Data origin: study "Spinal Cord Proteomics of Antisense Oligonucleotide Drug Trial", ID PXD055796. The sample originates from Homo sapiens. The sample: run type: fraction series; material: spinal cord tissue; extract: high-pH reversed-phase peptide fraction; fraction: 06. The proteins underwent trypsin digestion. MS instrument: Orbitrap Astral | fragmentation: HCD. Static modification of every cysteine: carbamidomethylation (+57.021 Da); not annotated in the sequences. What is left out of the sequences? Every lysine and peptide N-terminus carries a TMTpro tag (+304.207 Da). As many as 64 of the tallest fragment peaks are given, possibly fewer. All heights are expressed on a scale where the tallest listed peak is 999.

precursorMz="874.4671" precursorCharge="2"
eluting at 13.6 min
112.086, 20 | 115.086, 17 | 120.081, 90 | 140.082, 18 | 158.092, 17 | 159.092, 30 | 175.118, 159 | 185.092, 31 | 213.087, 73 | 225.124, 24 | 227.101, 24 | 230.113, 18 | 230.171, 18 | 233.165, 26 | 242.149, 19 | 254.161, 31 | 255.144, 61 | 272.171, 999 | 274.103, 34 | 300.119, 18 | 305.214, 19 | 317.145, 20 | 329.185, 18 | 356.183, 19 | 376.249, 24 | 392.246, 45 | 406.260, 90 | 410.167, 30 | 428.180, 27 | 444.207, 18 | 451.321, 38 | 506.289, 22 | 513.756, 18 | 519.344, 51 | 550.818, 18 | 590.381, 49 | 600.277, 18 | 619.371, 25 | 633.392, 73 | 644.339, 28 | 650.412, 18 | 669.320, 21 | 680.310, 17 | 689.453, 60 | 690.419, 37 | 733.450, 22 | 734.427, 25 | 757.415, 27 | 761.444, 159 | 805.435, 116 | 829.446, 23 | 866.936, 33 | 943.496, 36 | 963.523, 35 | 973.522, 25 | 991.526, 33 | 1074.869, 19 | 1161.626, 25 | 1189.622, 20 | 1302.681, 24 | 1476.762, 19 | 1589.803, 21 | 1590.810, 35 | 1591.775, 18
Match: SNLADWLGSLDPR - high
Mods: only the fixed ones
Formula: C71[13C]7H123N19[15N]2O24
Explained intensity: 58%
Cleavages seen: 10 of 12
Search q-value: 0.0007
Source protein: NAD(+) hydrolase SARM1 (SARM1, Q6SZW1)
Taxon: Homo sapiens
Observed mass: 1746.920 Da
Order not fixed by the main ion series: S9-D11
Peak assignments:
112.086, 20 R-NH3 immonium | 115.086, 17 n/a | 120.081, 90 n/a | 140.082, 18 n/a | 158.092, 17 y1-NH3 | 159.092, 30 W immonium | 175.118, 159 y1 | 185.092, 31 int(DP-CO) | 213.087, 73 int(DP) | 225.124, 24 n/a | 227.101, 24 n/a | 230.113, 18 n/a | 230.171, 18 n/a | 233.165, 26 n/a | 242.149, 19 n/a | 254.161, 31 y2-H2O | 255.144, 61 y2-NH3 | 272.171, 999 y2 | 274.103, 34 n/a | 300.119, 18 n/a | 305.214, 19 whole tag | 317.145, 20 n/a | 329.185, 18 n/a | 356.183, 19 n/a | 376.249, 24 n/a | 392.246, 45 b1 | 406.260, 90 n/a | 410.167, 30 n/a | 428.180, 27 n/a | 444.207, 18 n/a | 451.321, 38 n/a | 506.289, 22 b2 | 513.756, 18 n/a | 519.344, 51 n/a | 550.818, 18 n/a | 590.381, 49 n/a | 600.277, 18 n/a | 619.371, 25 b3 | 633.392, 73 n/a | 644.339, 28 y6 | 650.412, 18 n/a | 669.320, 21 n/a | 680.310, 17 n/a | 689.453, 60 n/a | 690.419, 37 b4 | 733.450, 22 n/a | 734.427, 25 n/a | 757.415, 27 y7 | 761.444, 159 n/a | 805.435, 116 b5 | 829.446, 23 n/a | 866.936, 33 n/a | 943.496, 36 y8 | 963.523, 35 a6 | 973.522, 25 n/a | 991.526, 33 b6 | 1074.869, 19 n/a | 1161.626, 25 b8 | 1189.622, 20 n/a | 1302.681, 24 n/a | 1476.762, 19 b11 | 1589.803, 21 n/a | 1590.810, 35 n/a | 1591.775, 18 n/a